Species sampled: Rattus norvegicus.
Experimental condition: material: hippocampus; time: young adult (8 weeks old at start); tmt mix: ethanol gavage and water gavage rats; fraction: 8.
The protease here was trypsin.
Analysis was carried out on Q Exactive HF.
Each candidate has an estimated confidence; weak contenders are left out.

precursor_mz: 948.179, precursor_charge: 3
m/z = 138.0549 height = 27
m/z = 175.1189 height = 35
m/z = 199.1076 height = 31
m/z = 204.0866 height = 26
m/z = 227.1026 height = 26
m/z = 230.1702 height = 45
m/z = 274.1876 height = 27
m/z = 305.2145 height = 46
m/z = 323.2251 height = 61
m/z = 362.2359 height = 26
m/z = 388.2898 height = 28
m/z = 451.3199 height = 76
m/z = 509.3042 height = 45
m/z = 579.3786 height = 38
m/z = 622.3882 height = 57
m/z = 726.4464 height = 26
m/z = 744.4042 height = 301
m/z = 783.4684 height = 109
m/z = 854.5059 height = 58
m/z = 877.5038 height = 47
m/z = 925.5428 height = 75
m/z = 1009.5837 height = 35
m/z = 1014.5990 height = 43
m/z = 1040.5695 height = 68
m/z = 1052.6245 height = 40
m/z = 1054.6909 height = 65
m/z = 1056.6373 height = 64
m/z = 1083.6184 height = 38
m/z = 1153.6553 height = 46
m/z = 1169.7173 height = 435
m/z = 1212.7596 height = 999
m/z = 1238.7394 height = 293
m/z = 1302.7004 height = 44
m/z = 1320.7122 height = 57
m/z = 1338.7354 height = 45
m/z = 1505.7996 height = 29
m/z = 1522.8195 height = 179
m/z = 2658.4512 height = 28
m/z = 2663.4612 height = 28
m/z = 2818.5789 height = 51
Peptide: [TMTpro]-GFIK[TMTpro]DC[Trioxidation]PSGQLDAAGFQK[TMTpro], very likely, 90%
Calculated monoisotopic mass: 2841.5153 Da
Intensity explained: 40%
Cleavages seen: 15 of 17
Stretches of unproven order: P7-S8, G9-Q10
Annotated peaks:
ion	m/z
tag ion	305.2145
b1	362.2359
y1	451.3199
b2	509.3042
y2	579.3786
b3	622.3882
y3	726.4464
y4	783.4684
y5	854.5059
y6	925.5428
y7	1040.5695
b4	1054.6909
y8	1153.6553
b5	1169.7173
b6-H2O	1302.7004
b6	1320.7122
y10	1338.7354
y12-NH3	1505.7996
y12	1522.8195